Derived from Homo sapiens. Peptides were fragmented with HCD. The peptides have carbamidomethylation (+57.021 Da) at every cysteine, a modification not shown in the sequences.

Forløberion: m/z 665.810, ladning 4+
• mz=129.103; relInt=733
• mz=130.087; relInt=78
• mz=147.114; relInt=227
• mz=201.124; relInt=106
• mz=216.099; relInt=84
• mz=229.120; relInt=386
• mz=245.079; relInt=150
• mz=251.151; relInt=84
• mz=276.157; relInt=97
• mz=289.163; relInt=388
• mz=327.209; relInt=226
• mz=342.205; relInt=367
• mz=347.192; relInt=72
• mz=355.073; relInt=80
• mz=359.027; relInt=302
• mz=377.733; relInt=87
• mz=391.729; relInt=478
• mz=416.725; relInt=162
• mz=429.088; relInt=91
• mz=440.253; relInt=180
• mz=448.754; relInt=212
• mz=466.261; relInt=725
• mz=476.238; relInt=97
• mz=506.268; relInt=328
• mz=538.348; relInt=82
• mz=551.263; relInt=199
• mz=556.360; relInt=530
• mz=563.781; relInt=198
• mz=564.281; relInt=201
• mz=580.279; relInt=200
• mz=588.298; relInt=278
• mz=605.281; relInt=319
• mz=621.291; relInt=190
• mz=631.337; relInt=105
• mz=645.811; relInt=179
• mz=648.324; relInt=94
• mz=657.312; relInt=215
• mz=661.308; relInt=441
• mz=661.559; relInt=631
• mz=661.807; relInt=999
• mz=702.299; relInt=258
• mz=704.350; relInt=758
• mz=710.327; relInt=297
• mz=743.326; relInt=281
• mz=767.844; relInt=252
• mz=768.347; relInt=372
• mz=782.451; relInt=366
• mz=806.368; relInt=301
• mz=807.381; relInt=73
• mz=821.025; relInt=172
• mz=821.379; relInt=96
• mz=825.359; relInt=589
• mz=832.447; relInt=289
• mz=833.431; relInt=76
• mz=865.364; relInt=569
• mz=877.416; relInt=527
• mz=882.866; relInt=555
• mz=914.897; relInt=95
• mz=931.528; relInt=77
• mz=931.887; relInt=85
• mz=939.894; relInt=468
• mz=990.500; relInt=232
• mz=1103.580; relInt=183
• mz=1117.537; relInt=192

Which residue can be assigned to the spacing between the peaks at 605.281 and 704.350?
The spacing of 99.069 matches valine (V), whose residue mass is 99.068.

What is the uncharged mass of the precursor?
2659.211 Da, which is the difference m/z − 1.00728 multiplied by 4.

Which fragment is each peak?
147.114: y1 +K, 276.157: y2 +E, 347.192: y3 +A, 476.238: y4 +E, 605.281: y5 +E, 704.350: y6 +V, 832.447: y7 +K, 416.725: y7^2, 931.528: y8 +V, 466.261: y8^2, 588.298: y10^2 +ED, 645.811: y11^2 +D, 710.327: y12^2 +E, 767.844: y13^2 +D, 825.359: y14^2 +D, 882.866: y15^2 +D, 939.894: y16^2 +N, 702.299: y18^3 +PE, 327.209: b6^2, 782.451: b7 +E, 391.729: b7^2, 448.754: b8^2 +N, 506.268: b9^2 +D, 563.781: b10^2 +D, 621.291: b11^2 +D, 743.326: b13^2 +ED, 865.364: b15^2 +ED, 914.897: b16^2 +V, 129.103: y1-H2O, 130.087: y1-NH3, 661.308: p-H2O^4, 661.559: p-NH3^4, 201.124: int. LS, 229.120: int. VE, 245.079: int. DE, 564.281: b10^2 M+1, 661.807: p-NH3^4 M+1, 768.347: y13^2 M+1

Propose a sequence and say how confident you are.
VQKLSPENDDDEDEDVKVEEAEK
Match probability: 99%

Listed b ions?
b6, b7, b8, b9, b10, b11, b13, b15 and b16.

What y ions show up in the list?
y1, y2, y3, y4, y5, y6, y7, y8, y10, y11, y12, y13, y14, y15, y16 and y18.

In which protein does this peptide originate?
NBPF family member NBPF3 (NBPF3, Q9H094), residues 215 to 237.